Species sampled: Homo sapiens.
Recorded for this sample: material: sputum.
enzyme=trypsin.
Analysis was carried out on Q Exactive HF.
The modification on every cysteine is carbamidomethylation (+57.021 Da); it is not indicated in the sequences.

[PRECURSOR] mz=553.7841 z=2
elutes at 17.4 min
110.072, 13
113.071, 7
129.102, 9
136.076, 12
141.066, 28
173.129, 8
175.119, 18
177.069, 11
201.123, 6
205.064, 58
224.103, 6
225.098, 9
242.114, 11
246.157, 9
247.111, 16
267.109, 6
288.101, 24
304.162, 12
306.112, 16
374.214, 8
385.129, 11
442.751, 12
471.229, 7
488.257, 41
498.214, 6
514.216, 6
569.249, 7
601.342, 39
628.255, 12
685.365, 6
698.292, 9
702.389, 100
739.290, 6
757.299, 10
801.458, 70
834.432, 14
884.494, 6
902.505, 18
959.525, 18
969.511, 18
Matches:
1. M(ox)GTVTLNQAR 0.99
Formula: C44H79N15O16S; Precursor error: -1.2 ppm; Intensity explained: 73%; Bonds covered: 9 of 9; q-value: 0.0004; Protein: Cathelicidin antimicrobial peptide (CAMP, P49913); Taxon: Homo sapiens; Precursor neutral mass: 1105.554 Da; Peptide ends: one end was not made by the enzyme; Order not fixed by the main ion series: none
Peak identities:
110.072, 13 unassigned
113.071, 7 unassigned
129.102, 9 unassigned
136.076, 12 unassigned
141.066, 28 b2-CH4SO
173.129, 8 TV-CO internal
175.119, 18 y1
177.069, 11 a2
201.123, 6 TV internal
205.064, 58 b2
224.103, 6 unassigned
225.098, 9 unassigned
242.114, 11 b3-CH4SO
246.157, 9 y2
247.111, 16 unassigned
267.109, 6 unassigned
288.101, 24 b3-H2O
304.162, 12 unassigned
306.112, 16 b3
374.214, 8 y3
385.129, 11 unassigned
442.751, 12 y8-H2O^2
471.229, 7 y4-NH3
488.257, 41 y4
498.214, 6 unassigned
514.216, 6 unassigned
569.249, 7 unassigned
601.342, 39 y5
628.255, 12 unassigned
685.365, 6 y6-NH3
698.292, 9 unassigned
702.389, 100 y6
739.290, 6 unassigned
757.299, 10 unassigned
801.458, 70 y7
834.432, 14 unassigned
884.494, 6 y8-H2O
902.505, 18 y8
959.525, 18 y9
969.511, 18 unassigned